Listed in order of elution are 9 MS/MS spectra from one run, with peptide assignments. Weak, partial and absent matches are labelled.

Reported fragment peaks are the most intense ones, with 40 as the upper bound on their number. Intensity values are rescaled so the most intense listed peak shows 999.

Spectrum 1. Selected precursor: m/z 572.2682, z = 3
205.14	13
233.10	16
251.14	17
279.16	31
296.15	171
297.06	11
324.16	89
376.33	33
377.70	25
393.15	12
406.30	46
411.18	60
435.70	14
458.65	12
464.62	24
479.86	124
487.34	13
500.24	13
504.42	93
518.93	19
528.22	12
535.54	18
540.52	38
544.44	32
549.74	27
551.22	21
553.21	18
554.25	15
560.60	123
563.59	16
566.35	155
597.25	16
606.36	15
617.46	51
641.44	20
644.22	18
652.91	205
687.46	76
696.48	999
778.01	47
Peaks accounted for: 296.15 (a2); 324.16 (b2); 376.33 (y1); 377.70 (y4 2+); 406.30 (y5 2+); 411.18 (b3); 464.62 (y10 3+); 479.86 (y6 2+); 504.42 (y2); 544.44 (y7 2+); 549.74 (b9 2+); 566.35 (p-H2O 3+); 617.46 (y3); 652.91 (y9 2+); 687.46 (y10-H2O 2+); 696.48 (y10 2+); 778.01 (y11 2+)
Suggested sequence: C[Carbamidomethyl]YSC[Carbamidomethyl]GEFGHIQK[TMT6plex]
Estimated probability: 99%

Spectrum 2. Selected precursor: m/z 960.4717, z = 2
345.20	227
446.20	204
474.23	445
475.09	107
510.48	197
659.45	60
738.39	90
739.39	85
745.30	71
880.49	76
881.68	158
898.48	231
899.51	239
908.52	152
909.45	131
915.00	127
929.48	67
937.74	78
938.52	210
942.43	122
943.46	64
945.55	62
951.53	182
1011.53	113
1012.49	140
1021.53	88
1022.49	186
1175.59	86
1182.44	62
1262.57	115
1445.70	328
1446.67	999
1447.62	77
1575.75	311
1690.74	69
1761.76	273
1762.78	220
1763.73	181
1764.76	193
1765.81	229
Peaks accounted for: 345.20 (b1); 446.20 (a2); 474.23 (b2); 475.09 (b2 isotope); 738.39 (y4); 745.30 (b5); 898.48 (y5); 908.52 (b6); 1011.53 (y6); 1021.53 (b7); 1445.70 (y10)
Suggested sequence: [TMT6plex]-DEPSSYIC[Carbamidomethyl]TTC[Carbamidomethyl]K[TMT6plex] isolated at M+1
Estimated probability: 99%

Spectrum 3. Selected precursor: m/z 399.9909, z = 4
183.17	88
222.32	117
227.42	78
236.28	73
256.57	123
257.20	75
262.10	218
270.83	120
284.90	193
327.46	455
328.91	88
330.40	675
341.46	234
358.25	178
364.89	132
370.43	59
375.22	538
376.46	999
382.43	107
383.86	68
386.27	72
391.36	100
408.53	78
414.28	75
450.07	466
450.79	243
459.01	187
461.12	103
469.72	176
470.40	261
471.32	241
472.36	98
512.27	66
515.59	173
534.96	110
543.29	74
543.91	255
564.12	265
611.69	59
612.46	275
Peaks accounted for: 236.28 (b2 2+); 262.10 (y2); 284.90 (b3 2+); 330.40 (y5 2+); 341.46 (b4 2+); 358.25 (y3-NH3); 375.22 (y3); 376.46 (y9 3+); 459.01 (y7 2+); 469.72 (b6 2+); 512.27 (y4); 515.59 (y8 2+); 543.29 (b7 2+); 564.12 (y9 2+)
Suggested sequence: K[TMT6plex]LPIQEFHLSR
Estimated probability: 85%
Other contenders: [TMT6plex]-KLPIQEFHLSR, probability 5%
Same sequence; the site is what is uncertain.

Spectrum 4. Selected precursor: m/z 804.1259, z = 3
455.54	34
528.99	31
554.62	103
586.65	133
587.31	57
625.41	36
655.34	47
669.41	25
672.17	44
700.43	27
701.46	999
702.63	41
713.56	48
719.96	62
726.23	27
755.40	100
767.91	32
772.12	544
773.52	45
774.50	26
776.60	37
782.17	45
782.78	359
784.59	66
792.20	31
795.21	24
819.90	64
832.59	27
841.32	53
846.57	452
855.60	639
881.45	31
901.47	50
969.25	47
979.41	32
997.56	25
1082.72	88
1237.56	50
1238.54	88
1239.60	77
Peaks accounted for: 655.34 (b10 2+); 701.46 (y4); 702.63 (y4 isotope); 713.56 (b4); 719.96 (b11 2+); 755.40 (b12 2+ or y17-H2O 3+); 784.59 (b5); 846.57 (b14-H2O 2+); 855.60 (b14 2+); 881.45 (b6); 901.47 (y6)
Suggested sequence: EK[TMT6plex]LIAPVAEEEATVPNNK[TMT6plex]
Estimated probability: 80%
Other contenders: anything else, probability 20%

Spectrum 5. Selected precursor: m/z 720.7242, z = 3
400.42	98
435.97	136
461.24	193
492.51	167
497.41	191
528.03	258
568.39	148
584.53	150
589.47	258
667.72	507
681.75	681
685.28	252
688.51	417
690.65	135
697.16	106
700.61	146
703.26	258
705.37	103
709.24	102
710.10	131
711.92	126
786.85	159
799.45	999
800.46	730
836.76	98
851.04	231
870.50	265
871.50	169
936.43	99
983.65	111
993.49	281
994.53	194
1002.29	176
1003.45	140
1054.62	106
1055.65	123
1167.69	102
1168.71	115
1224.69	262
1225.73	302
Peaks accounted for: 400.42 (y8 2+ or b6 2+); 461.24 (y4); 497.41 (y10 2+); 584.53 (b10 2+); 589.47 (y12 2+); 681.75 (b12 2+ or y14 2+); 685.28 (y7-NH3 or b4); 710.10 (y15 2+); 786.85 (b14 2+); 799.45 (y8 or b6); 870.50 (b7); 871.50 (b7 isotope); 936.43 (y9); 983.65 (b8); 993.49 (y10); 994.53 (y10 isotope); 1054.62 (b9); 1167.69 (b10); 1224.69 (b11)
Suggested sequence: [TMT6plex]-VNIEGGAIALGHPLGAS[Dehydrated]GC[Carbamidomethyl]R
Estimated probability: 80%
Other contenders: anything else, probability 20%

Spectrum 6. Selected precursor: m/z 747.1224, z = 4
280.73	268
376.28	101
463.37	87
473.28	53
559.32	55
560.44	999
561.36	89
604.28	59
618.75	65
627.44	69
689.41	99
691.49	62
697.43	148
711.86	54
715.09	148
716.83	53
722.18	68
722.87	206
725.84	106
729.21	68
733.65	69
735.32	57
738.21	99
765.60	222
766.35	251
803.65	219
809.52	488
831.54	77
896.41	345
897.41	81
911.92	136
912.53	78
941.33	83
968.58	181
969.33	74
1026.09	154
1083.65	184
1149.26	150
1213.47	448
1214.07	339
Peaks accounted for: 280.73 (y3 2+); 376.28 (y1); 463.37 (y2); 560.44 (y3); 561.36 (y3 isotope); 689.41 (y4); 697.43 (y14 3+); 733.65 (b10 2+); 809.52 (y10-H2O 2+); 896.41 (b5); 897.41 (b5 isotope); 911.92 (b11 2+); 968.58 (b12 2+); 1026.09 (b13 2+); 1083.65 (b14 2+); 1149.26 (b15 2+); 1213.47 (b16 2+)
Suggested sequence: [TMT6plex]-C[Carbamidomethyl]VFEMPNENDK[TMT6plex]LN[Deamidated]DMEPSK[TMT6plex]
Estimated probability: 70%
Other contenders: [TMT6plex]-C[Carbamidomethyl]VFEMPNEN[Deamidated]DK[TMT6plex]LNDMEPSK[TMT6plex], probability 20%
Same sequence; the site is what is uncertain.

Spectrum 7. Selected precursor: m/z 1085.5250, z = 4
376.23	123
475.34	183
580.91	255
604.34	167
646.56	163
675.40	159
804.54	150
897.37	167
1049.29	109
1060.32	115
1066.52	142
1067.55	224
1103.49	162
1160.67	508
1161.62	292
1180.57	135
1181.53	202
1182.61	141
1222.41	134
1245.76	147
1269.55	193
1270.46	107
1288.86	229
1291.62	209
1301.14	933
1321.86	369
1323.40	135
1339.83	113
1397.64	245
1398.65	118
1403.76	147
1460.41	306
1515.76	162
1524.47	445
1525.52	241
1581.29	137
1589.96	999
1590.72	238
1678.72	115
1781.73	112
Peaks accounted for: 376.23 (y1); 1066.52 (b17 2+); 1321.86 (b31 3+); 1460.41 (y21 2+); 1515.76 (y22-H2O 2+); 1524.47 (y22 2+)
Suggested sequence: [TMT6plex]-SLAAETTEEEEEEEEVPWTQHEFELAQ[Deamidated]WAFRK[TMT6plex] isolated at M+1
Estimated probability: 30%
Other contenders: [TMT6plex]-SLAAETTEEEEEEEEVPWTQ[Deamidated]HEFELAQWAFRK[TMT6plex] isolated at M+1, probability 20%; [TMT6plex]-SLAAETTEEEEEEEEVPWTQHEFELAQWAFRK[TMT6plex] isolated at M+2, probability 5%; anything else, probability 45%
Either deamidation, or the instrument picked a heavier isotope.

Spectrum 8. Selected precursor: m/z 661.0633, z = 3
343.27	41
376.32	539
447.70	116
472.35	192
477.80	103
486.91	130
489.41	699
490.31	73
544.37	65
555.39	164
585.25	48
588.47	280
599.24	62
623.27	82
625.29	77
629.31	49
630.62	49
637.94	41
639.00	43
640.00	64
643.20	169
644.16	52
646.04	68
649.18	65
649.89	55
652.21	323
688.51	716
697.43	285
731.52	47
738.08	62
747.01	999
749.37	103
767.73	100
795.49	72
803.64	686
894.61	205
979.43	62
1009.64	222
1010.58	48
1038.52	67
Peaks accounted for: 376.32 (y1); 472.35 (y2-NH3); 477.80 (y7-H2O 2+); 486.91 (y7 2+); 489.41 (y2); 490.31 (y2 isotope); 544.37 (y8 2+); 588.47 (y3); 688.51 (b11-H2O 2+); 697.43 (b11 2+); 738.08 (b12-H2O 2+); 747.01 (b12 2+); 795.49 (b5); 803.64 (b13 2+); 894.61 (b6); 1009.64 (b7); 1010.58 (b7 isotope)
Suggested sequence: [TMT6plex]-PQNLLVDPDTAVLK[TMT6plex]
Estimated probability: 90%

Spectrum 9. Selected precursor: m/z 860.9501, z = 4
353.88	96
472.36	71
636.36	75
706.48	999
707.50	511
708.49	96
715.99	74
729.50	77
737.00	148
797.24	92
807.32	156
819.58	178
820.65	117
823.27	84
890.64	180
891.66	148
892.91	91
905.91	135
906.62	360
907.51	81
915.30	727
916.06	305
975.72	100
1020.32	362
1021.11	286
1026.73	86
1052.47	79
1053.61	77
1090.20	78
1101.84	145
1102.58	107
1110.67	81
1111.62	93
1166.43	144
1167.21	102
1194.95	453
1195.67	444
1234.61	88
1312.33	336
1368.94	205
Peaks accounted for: 353.88 (y6 2+); 472.36 (y4); 706.48 (y6); 707.50 (y6 isotope); 729.50 (b5); 807.32 (y14 2+); 819.58 (y7); 820.65 (y7 isotope); 890.64 (y8); 905.91 (b16-H2O 2+); 915.30 (b16 2+); 1020.32 (b18 2+); 1101.84 (b19 2+); 1110.67 (y10); 1166.43 (b20 2+); 1194.95 (b21 2+); 1234.61 (b10)
Suggested sequence: [TMT6plex]-T[Formyl]TGIVMDSGDGVTHTVPIYEGYALPHAILR
Estimated probability: 15%
Other contenders: [TMT6plex]-TT[Formyl]GIVMDSGDGVTHTVPIYEGYALPHAILR, probability 15%; anything else, probability 70%
Same sequence; the site is what is uncertain.

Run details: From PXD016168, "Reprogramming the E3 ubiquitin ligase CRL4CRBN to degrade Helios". Biological source: Homo sapiens. Sample conditions: run type: fraction series; strain: Jurkat; material: cells; health: T-cell acute lymphoblastic leukemia cell line; time: 4 hours; tmt channels: vehicle (DMSO) x3, ALV1 1 µM, ALV2 1 µM; fraction: 7. Protease for the digest: trypsin. Spectra were recorded on Orbitrap Fusion Lumos using CID fragmentation. The fragment scans are low resolution (about ±0.5 m/z).